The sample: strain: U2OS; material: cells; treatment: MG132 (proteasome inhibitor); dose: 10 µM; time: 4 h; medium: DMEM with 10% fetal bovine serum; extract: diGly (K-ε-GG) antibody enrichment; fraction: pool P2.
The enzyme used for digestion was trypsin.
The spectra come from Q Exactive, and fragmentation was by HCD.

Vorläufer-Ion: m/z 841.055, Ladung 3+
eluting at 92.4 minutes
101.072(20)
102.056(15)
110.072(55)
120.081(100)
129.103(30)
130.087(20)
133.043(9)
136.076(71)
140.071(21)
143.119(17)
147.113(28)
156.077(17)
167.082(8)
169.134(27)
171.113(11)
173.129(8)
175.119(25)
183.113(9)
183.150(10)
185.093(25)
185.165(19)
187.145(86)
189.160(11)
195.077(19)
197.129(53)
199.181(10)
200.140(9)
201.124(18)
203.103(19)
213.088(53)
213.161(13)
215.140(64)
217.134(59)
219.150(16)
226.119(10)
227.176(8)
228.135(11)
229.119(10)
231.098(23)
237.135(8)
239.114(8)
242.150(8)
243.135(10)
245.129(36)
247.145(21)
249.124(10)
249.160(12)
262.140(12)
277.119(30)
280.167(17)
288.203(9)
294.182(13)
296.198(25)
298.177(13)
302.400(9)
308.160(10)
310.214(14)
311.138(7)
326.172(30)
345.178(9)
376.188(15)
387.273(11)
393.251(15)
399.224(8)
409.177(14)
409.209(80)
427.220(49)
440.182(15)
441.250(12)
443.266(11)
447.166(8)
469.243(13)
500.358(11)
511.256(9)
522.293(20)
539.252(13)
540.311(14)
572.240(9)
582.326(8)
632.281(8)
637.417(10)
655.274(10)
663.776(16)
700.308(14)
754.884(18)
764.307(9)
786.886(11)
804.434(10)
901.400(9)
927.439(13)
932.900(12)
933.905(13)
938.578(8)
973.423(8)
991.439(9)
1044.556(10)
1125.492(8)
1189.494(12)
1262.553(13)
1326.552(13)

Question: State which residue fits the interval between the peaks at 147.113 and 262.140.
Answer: The gap is 115.027, which matches aspartate (D), residue mass 115.027.

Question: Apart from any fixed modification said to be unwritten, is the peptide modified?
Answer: Yes, it has carbamidomethylation on C15 and oxidation on M18.

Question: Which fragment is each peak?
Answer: 147.113 y1, 262.140 y2, 409.177 y3, 572.240 y4, 700.308 y5, 973.423 y7, 1189.494 y9, 1326.552 y10, 663.776 y10^2, 932.900 y14^2, 231.098 b2, 129.103 y1-H2O, 130.087 y1-NH3, 345.178 y3-CH4SO, 1125.492 y9-CH4SO, 1262.553 y10-CH4SO, 213.088 b2-H2O, 326.172 b3-H2O, 427.220 b4-H2O, 540.311 b5-H2O, 102.056 a1, 203.103 a2, 376.188 internal VFE, 440.182 internal FEY, 539.252 internal VFEY, 101.072 Q immonium, 110.072 H immonium, 120.081 F immonium, 133.043 C(cam) immonium, 136.076 Y immonium

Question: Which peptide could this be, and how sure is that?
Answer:
1) ETLTLVFEYVHTDLC(+57.02)QYM(+15.99)DK (confidence 90%)